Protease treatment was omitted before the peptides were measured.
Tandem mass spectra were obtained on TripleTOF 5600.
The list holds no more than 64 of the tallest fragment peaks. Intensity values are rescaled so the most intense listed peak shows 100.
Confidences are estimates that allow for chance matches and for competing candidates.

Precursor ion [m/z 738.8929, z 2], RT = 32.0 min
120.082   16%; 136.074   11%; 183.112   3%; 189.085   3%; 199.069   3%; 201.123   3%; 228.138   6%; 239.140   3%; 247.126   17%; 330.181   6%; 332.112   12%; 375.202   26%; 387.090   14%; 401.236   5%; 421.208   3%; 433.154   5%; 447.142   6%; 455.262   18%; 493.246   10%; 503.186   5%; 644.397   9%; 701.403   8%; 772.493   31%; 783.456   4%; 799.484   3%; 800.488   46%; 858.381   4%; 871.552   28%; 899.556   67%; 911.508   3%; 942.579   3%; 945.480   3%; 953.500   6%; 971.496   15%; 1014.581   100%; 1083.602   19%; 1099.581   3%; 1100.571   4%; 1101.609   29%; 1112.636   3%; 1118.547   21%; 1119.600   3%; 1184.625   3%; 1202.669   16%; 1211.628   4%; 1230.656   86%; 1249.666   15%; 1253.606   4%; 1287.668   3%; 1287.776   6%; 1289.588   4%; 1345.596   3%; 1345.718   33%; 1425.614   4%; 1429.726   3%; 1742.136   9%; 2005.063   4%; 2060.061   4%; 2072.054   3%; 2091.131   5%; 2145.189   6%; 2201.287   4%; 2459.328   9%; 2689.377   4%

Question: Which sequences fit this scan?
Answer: LNFIRGVVDSEDL (confident, 99%)

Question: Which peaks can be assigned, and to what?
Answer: F immonium = 120.08, b2 = 228.14, y2 = 247.13, internal-DSE = 332.11, b3 = 375.20, internal-DSED = 447.14, b5 = 644.40, b6 = 701.40, a7 = 772.49, b7-NH3 = 783.46, b7 = 800.49, a8 = 871.55, b8 = 899.56, y9-H2O = 971.50, b9 = 1014.58, b10-H2O = 1083.60, b10 = 1101.61, a11 = 1202.67, b11 = 1230.66, y11 = 1249.67, b12 = 1345.72

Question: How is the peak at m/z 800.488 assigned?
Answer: You are looking at b7 at m/z 800.488, which corresponds to the first 7 residues (LNFIRGV), charge 1+.

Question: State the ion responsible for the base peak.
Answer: The m/z 1014.581 peak is b9, meaning the first 9 residues (LNFIRGVVD), charge 1+.

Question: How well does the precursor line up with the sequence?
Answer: From the calculated m/z, 738.8883, an error of +6.3 ppm follows.